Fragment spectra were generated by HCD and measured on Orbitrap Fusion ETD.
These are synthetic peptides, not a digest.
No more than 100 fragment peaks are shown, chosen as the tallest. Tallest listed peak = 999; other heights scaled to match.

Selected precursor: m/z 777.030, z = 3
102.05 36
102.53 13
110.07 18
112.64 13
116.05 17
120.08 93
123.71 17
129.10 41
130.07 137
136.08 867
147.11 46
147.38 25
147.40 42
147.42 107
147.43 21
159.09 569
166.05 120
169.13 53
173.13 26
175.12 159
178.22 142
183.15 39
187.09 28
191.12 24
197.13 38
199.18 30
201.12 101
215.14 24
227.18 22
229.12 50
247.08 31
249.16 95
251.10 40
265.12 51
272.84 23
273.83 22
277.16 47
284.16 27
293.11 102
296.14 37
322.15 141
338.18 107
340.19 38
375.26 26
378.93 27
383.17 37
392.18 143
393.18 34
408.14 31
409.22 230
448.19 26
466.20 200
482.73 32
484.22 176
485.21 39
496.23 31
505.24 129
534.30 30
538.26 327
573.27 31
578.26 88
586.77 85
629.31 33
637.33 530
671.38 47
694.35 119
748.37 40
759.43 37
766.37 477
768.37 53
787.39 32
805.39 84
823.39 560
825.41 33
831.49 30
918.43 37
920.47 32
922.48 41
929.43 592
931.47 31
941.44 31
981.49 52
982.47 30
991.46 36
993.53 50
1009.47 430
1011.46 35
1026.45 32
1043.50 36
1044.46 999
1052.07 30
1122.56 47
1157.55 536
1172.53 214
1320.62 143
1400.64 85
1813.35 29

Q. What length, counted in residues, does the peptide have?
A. 19 residues long.

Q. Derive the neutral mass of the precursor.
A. In daltons, 2328.068, from (m/z − 1.00728) × 3.

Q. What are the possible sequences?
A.
- ASHSTPIEWYLDYEVEAYR 0.99

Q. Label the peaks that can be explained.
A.
* 1044.46 = y8
* 136.08 = Imm-Y
* 929.43 = y7
* 159.09 = Imm-W
* 823.39 = b8
* 1157.55 = y9
* 637.33 = y5
* 766.37 = y6
* 1009.47 = b9
* 538.26 = y4
* 409.22 = y3
* 1172.53 = b10
* 466.20 = b5-18
* 484.22 = b5
* 175.12 = y1
* 1320.62 = y10
* 392.18 = int(YLD)
* 505.24 = b9^2
* 694.35 = b7
* 338.18 = y2
* 293.11 = int(YE)
* 201.12 = int(LD-28)
* 249.16 = int(YL-28)
* 578.26 = int(WYLD)
* 1400.64 = b12
* 586.77 = b10^2
* 805.39 = b8-18
* 981.49 = a9
* 265.12 = int(YE-28)
* 229.12 = int(LD)
* 277.16 = int(YL)
* 748.37 = y6-18
* 485.21 = b5 13C
* 340.19 = int(PIE)
* 296.14 = b3
* 383.17 = b4
* 991.46 = b9-18
* 102.05 = Imm-E
* 1026.45 = y8-18
* 496.23 = b9-18^2
* 408.14 = int(DYE)
* 110.07 = Imm-H

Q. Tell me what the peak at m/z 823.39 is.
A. m/z 823.39 is identified as b8, representing the first 8 residues (ASHSTPIE), charge 1+.

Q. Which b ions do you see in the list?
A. b3, b4, b5, b7, b8, b9, b10 and b12.

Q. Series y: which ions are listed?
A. y1, y2, y3, y4, y5, y6, y7, y8, y9 and y10.

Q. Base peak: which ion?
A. m/z 1044.46 is assigned as y8, that is, the last 8 residues (DYEVEAYR), charge 1+.